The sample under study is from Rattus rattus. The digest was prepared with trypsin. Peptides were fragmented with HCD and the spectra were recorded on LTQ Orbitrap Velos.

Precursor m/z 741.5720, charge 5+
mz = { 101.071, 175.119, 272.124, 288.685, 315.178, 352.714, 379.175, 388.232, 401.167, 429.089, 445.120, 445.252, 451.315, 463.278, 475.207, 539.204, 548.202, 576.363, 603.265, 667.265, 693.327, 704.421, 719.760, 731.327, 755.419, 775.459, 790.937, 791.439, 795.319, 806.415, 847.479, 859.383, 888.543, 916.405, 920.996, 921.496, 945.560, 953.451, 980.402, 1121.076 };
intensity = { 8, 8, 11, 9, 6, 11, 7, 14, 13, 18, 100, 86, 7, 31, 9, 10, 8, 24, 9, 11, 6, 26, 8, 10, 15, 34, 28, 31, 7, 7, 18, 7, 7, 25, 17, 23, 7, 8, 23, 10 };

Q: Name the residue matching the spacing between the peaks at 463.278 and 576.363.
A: A difference of 113.085 is observed; it matches leucine or isoleucine (L/I), residue mass 113.084.

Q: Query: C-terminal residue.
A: R, arginine.

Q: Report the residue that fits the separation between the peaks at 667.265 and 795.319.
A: The gap equals 128.054 and corresponds to glutamine (Q), which has a residue mass of 128.059.

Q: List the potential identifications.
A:
1. (+304.21)-SALQAIGVEAHQAIM(+15.99)IGDDIVGDVGGAQQC(+57.02)GM(+15.99)R: 90%

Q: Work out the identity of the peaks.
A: imm Q (101.071), y1+ (175.119), internal VGD (272.124), y3-CH4SO+ (315.178), y3+ (379.175), internal IGDD (401.167), internal AIM(+15.99)I (445.252), b2+ (463.278), y4-CH4SO+ (475.207), y4+ (539.204), b3+ (576.363), y5-CH4SO+ (603.265), y5+ (667.265), b4+ (704.421), y6-CH4SO+ (731.327), b12++ (755.419), b5+ (775.459), b13++ (790.937), b13++ isotope (791.439), y6+ (795.319), b14++ (847.479), y8-CH4SO+ (859.383), b6+ (888.543), y9-CH4SO+ (916.405), b15++ (920.996), b15++ isotope (921.496), b7+ (945.560), y9+ (980.402), b19++ (1121.076)

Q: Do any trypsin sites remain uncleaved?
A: No.

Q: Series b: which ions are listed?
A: b2, b3, b4, b5, b6, b7, b12, b13, b14, b15 and b19.

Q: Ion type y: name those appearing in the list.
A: y1, y3, y4, y5, y6 and y9.

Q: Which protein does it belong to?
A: Phospholysine phosphohistidine inorganic pyrophosphate phosphatase (Lhpp, Q5I0D5, Rattus norvegicus), residues 197 to 229; it is shared, with other genes numbering 1.